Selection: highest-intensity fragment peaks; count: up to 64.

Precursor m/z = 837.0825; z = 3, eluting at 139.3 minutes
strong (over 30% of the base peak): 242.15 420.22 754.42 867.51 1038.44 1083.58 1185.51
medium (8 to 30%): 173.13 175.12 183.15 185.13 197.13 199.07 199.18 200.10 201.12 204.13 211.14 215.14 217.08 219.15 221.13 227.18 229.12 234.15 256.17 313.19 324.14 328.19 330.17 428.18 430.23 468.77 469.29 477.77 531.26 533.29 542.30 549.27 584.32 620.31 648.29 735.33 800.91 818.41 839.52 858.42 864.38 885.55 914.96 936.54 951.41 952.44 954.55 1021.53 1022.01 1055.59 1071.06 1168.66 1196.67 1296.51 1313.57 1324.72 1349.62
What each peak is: 173.13 is internal IS-CO | 199.07 is internal SE-H2O | 199.18 is internal LI-CO | 200.10 is b2 | 201.12 is internal IS | 217.08 is internal SE | 227.18 is internal LI | 234.15 is y2 | 242.15 is internal QI | 313.19 is b3 | 330.17 is internal ISE | 468.77 is b9-H2O(2+) | 469.29 is b4 | 477.77 is b9(2+) | 531.26 is y4-H2O | 533.29 is b10-H2O(2+) | 542.30 is b10(2+) | 549.27 is y4 | 584.32 is b5 | 620.31 is y5 | 735.33 is y6 | 754.42 is b7 | 864.38 is y7 | 867.51 is b8 | 951.41 is y8 | 1038.44 is y9 | 1055.59 is a10 | 1083.58 is b10 | 1185.51 is y10 | 1196.67 is b11 | 1313.57 is y11 | 1324.72 is b12
Best hit: AQIRN[Deamidated]GLISEIQFSSEDAEWSK [98%]
Calculated mass: 2508.2132 Da
Backbone bonds with an ion: 17 of 21
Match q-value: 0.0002
Protein: Vitellogenin-5 (vit-5, P06125)
Location: 113-134
Organism: Caenorhabditis elegans
Measured neutral mass: 2508.226 Da

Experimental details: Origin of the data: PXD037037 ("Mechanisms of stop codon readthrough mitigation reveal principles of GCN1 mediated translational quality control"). Organisms in this study: Caenorhabditis elegans and Homo sapiens. Digestion was done with trypsin. Acquired on Q Exactive HF with HCD.